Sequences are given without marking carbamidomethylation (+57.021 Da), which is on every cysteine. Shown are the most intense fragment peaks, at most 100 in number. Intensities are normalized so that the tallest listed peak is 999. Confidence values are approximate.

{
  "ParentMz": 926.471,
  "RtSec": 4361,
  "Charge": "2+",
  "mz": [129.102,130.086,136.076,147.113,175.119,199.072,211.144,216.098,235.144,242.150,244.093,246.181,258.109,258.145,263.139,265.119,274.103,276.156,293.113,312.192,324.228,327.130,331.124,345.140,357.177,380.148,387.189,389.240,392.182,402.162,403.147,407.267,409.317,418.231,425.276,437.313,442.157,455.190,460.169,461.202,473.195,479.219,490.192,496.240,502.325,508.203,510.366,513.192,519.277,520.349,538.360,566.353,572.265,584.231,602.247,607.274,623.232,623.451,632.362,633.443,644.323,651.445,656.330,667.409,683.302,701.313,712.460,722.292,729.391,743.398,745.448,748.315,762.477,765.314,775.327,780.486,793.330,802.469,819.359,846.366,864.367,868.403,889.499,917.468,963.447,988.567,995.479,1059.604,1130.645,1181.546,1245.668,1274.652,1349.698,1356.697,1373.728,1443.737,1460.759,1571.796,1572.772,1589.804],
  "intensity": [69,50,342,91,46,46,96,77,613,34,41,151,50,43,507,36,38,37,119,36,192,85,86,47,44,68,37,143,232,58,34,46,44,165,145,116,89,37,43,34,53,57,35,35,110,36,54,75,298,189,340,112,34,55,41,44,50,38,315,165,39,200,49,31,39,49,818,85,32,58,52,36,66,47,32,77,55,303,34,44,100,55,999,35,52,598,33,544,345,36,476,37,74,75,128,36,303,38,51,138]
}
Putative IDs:
- VYESQDAAVSGILTGDVK (99%)
Share of listed intensity explained: 66%
Cleavages seen: 15 of 17
Protein: Dihydroxy-acid dehydratase (ilvD, A0ABX6EFF4)
Location: 454-471
Fragment ions: 129.102 -> y_1-H2O; 130.086 -> y_1-NH3; 136.076 -> immonium Y; 147.113 -> y_1; 216.098 -> int. SQ; 235.144 -> a_2; 242.150 -> int. AAV; 244.093 -> int. QD; 246.181 -> y_2; 258.109 -> int. DAA; 258.145 -> int. AVS; 263.139 -> b_2; 265.119 -> int. YE-CO; 274.103 -> int. TGD; 293.113 -> int. YE; 327.130 -> int. ESQ-H2O; 331.124 -> int. SQD; 345.140 -> int. ESQ; 357.177 -> int. DAAV; 380.148 -> int. YES; 387.189 -> int. LTGD; 392.182 -> b_3; 402.162 -> int. SQDA; 418.231 -> y_4; 460.169 -> int. ESQD; 461.202 -> b_4-H2O; 479.219 -> b_4; 508.203 -> int. YESQ; 519.277 -> y_5; 607.274 -> b_5; 632.362 -> y_6; 722.292 -> b_6; 745.448 -> y_7; 775.327 -> b_7-H2O; 793.330 -> b_7; 802.469 -> y_8; 846.366 -> b_8-H2O; 864.367 -> b_8; 889.499 -> y_9; 917.468 -> precursor-H2O++; 963.447 -> b_9; 988.567 -> y_10; 1059.604 -> y_11; 1130.645 -> y_12; 1245.668 -> y_13; 1356.697 -> y_14-NH3; 1373.728 -> y_14; 1443.737 -> y_15-NH3; 1460.759 -> y_15; 1571.796 -> y_16-H2O; 1572.772 -> y_16-NH3; 1589.804 -> y_16

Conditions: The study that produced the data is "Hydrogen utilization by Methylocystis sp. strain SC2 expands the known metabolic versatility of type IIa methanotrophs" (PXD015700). The biological material was derived from Methylocystis hydrogenophila. Sample details: strain: SC2; material: cells. Cleavage enzyme: trypsin. Mass spectrometer used: Q Exactive.